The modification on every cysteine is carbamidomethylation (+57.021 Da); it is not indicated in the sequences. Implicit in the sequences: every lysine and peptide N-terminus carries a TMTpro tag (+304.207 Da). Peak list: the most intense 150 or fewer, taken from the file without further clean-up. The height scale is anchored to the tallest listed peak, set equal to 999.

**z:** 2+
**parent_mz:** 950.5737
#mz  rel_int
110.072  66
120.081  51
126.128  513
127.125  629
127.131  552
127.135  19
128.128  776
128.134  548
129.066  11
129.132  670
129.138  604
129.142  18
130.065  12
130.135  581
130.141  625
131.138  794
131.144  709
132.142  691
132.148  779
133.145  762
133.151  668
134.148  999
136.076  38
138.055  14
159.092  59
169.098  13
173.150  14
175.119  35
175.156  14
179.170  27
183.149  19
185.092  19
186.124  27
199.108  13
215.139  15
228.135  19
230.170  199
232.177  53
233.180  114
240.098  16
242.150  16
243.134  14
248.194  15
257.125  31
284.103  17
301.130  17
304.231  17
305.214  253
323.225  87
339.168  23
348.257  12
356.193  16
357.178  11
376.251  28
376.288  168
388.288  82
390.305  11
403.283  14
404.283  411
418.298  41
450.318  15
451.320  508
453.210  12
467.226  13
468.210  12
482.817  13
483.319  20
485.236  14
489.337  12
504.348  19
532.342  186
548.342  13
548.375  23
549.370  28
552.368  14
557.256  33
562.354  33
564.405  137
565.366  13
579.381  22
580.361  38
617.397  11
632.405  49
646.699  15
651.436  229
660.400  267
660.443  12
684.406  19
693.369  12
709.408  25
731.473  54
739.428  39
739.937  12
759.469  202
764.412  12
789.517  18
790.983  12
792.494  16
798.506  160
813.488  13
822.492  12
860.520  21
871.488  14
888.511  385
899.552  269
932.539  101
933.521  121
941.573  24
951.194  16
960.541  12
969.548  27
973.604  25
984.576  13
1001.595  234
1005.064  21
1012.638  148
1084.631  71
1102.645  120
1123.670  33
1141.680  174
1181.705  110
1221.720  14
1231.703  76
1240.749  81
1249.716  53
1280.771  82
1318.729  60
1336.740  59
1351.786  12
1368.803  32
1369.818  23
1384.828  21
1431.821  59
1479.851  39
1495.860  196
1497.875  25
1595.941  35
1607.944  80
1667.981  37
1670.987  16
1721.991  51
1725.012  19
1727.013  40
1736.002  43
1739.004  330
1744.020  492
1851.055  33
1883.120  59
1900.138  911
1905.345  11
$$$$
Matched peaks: 451.320 (y1) | 564.405 (y2) | 651.436 (y3) | 798.506 (y4) | 899.552 (y5) | 1012.638 (y6) | 1141.680 (y7) | 1240.749 (y8) | 1368.803 (y9) | 404.283 (b1) | 532.342 (b2) | 660.400 (b3) | 759.469 (b4) | 888.511 (b5) | 1001.595 (b6) | 1102.645 (b7) | 1249.716 (b8) | 1336.740 (b9) | 1123.670 (y7-H2O) | 1351.786 (y9-NH3) | 1479.851 (y10-NH3) | 871.488 (b5-NH3) | 984.576 (b6-NH3) | 1084.631 (b7-H2O) | 1231.703 (b8-H2O) | 1318.729 (b9-H2O) | 1431.821 (b10-H2O) | 376.288 (a1) | 504.348 (a2) | 632.405 (a3) | 731.473 (a4) | 860.520 (a5) | 973.604 (a6) | 1221.720 (a8) | 941.573 (precursor-H2O++) | 1900.138 (precursor) | 215.139 (int(IT)) | 228.135 (int(QV)) | 243.134 (int(EI)) | 257.125 (int(QQ)) | 339.168 (int(QVE-H2O)) | 356.193 (int(QQV)) | 357.178 (int(QVE)) | 485.236 (int(QQVE)) | 120.081 (immonium F) | 305.214 (cleaved tag) | 126.128 (tag reporter) | 127.125 (tag reporter) | 127.131 (tag reporter) | 127.135 (tag reporter) | 128.128 (tag reporter) | 128.134 (tag reporter) | 129.132 (tag reporter) | 129.138 (tag reporter) | 129.142 (tag reporter) | 130.135 (tag reporter) | 130.141 (tag reporter) | 131.138 (tag reporter) | 131.144 (tag reporter) | 132.142 (tag reporter) | 132.148 (tag reporter) | 133.145 (tag reporter) | 133.151 (tag reporter) | 134.148 (tag reporter) | 1369.818 (y9 13C)
Candidate: VQQVEITFSLK
P(correct): 0.99
Chemical formula: C75[13C]14H148N16[15N]4O24 | Theoretical neutral mass: 1899.1326 Da | Mass error: +0.1 ppm | Bonds covered: 10 of 10 | From protein: Protein LYRIC (MTDH, A0A9F2WHS1) | Protein's organism: Python bivittatus | Observed mass: 1899.133 Da

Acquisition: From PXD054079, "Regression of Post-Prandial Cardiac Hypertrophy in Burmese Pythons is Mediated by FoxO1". Taxon: Python bivittatus. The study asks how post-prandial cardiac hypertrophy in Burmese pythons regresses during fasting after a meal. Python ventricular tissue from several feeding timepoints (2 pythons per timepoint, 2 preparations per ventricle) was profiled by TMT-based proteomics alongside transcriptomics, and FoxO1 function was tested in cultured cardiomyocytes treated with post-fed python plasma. Conditions of this sample: material: heart ventricle tissue; mixed: pooled feeding timepoints (TMT multiplex). Protease for the digest: trypsin. The instrument in this experiment was Q Exactive HF-X. Multiply charged fragments may be listed at their singly charged m/z, since the data were charge-deconvoluted.